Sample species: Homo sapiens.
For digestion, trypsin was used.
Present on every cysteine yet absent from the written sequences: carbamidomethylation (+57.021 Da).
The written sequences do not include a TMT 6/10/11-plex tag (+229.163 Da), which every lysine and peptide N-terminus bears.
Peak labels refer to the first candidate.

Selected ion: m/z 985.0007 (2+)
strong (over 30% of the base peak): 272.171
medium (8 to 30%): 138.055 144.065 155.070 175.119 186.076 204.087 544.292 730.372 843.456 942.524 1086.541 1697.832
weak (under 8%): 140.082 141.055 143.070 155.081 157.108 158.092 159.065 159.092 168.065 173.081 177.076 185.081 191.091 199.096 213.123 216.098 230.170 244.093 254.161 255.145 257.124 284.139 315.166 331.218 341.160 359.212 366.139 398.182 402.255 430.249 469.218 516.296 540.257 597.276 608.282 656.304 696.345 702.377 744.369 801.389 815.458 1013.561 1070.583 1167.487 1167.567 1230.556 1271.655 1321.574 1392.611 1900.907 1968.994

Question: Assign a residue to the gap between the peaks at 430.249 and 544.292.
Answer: The gap comes to 114.043. The residue that fits is asparagine (N), residue mass 114.043.

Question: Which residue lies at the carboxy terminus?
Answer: Arginine, symbol R.

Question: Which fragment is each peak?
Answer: y1 = 175.119, y2 = 272.171, b1 = 359.212, b2 = 430.249, b3 = 544.292, b4 = 730.372, b5 = 843.456, b6 = 942.524, b7 = 1013.561, b8 = 1070.583, b15 = 1697.832, y1-H2O = 157.108, y1-NH3 = 158.092, y2-H2O = 254.161, y2-NH3 = 255.145, y6-H2O = 656.304, a1 = 331.218, a2 = 402.255, a3 = 516.296, a4 = 702.377, a5 = 815.458, prec = 1968.994, int. GP = 155.081, imm. W = 159.092, tag ion = 230.170

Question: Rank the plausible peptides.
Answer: EANWLVAGPGAETGDPR
How sure: near certain

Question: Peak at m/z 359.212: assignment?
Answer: The peak at m/z 359.212 is the ion b1, which here means the first residue (E), charge 1+.

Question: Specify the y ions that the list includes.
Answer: y1 and y2.

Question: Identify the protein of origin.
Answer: Solute carrier family 38 member 10 (SLC38A10, Q9HBR0), residues 909 to 925.

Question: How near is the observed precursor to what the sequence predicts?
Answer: Calculated m/z: 985.0025; error: -1.8 ppm.